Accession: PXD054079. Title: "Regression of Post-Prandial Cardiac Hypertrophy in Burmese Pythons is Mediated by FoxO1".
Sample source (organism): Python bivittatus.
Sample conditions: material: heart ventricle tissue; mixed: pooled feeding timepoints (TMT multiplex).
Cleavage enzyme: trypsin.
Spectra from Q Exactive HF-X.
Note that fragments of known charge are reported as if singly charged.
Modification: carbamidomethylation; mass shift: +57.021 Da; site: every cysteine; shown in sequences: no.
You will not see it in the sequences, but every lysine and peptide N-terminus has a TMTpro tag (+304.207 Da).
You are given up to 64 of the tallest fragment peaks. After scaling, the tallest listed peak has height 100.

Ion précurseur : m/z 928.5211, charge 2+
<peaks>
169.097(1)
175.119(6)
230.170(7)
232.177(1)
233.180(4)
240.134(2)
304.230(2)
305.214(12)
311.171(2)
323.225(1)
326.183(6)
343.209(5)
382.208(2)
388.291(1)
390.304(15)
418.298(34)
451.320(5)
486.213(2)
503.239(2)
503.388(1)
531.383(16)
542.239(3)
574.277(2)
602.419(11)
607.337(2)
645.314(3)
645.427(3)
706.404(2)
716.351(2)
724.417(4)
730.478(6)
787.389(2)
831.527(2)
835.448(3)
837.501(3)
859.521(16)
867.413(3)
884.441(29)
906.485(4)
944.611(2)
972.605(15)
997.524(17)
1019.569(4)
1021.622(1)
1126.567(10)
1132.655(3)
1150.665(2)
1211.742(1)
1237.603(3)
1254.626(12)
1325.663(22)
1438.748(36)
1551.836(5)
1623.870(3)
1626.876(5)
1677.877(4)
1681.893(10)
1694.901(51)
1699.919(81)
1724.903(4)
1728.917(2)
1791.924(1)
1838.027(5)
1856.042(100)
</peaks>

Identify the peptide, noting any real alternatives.
ILAQELPAAAACPAR (confident, 99%)

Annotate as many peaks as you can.
169.10 (int. PA), 175.12 (y1), 240.13 (int. PAA), 305.21 (cleaved tag), 311.17 (int. PAAA), 326.18 (y3-NH3), 343.21 (y3), 382.21 (int. PAAAA), 390.30 (a1), 418.30 (b1), 486.21 (y4-NH3), 503.24 (y4), 503.39 (a2), 531.38 (b2), 542.24 (int. PAAAAC), 574.28 (y5), 602.42 (b3), 645.31 (y6), 716.35 (y7), 730.48 (b4), 787.39 (y8), 831.53 (a5), 859.52 (b5), 867.41 (y9-NH3), 884.44 (y9), 944.61 (a6), 972.61 (b6), 997.52 (y10), 1126.57 (y11), 1211.74 (b9), 1237.60 (y12-NH3), 1254.63 (y12), 1325.66 (y13), 1438.75 (y14), 1856.04 (precursor)

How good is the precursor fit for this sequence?
The error is -1.8 ppm, given a calculated m/z of 928.5228.